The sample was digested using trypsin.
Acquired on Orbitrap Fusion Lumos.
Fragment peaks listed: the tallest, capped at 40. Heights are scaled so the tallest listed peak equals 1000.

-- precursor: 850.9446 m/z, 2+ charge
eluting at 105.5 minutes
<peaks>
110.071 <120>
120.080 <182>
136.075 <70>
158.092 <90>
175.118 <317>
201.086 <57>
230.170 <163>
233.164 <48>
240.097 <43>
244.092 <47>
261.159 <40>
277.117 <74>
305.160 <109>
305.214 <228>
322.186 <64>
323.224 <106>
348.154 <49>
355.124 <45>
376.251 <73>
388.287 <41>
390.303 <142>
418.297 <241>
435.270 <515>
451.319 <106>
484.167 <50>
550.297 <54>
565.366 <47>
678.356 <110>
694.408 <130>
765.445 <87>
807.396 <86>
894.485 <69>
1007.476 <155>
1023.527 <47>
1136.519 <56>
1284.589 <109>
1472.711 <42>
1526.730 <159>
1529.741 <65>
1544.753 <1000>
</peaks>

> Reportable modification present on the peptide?
Yes. Modification list: a TMTpro tag on the N-terminus.

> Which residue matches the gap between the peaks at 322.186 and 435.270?
The interval measures 113.084 and matches leucine or isoleucine (L/I), residue mass 113.084.

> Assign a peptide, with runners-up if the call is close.
[+304.2071]-LFEAEEQDLFR
Probability correct: 99%

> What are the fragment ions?
immonium F	120.080
y1-NH3	158.092
y1	175.118
int(EA)	201.086
int(LF-CO)	233.164
int(QD)	244.092
int(LF)	261.159
int(FE)	277.117
y2-NH3	305.160
intact tag	305.214
y2	322.186
int(FEA)	348.154
a1	390.303
b1	418.297
y3	435.270
y4	550.297
b2	565.366
y5	678.356
b3	694.408
b4	765.445
y6	807.396
b5	894.485
y8	1007.476
b6	1023.527
y9	1136.519

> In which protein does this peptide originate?
EH domain-containing protein 3 (Ehd3, Q9QXY6), residues 270 to 280.

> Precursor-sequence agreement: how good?
Calculated m/z: 850.9444; error: +0.3 ppm.

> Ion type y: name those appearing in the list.
y1, y2, y3, y4, y5, y6, y8 and y9.

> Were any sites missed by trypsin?
No.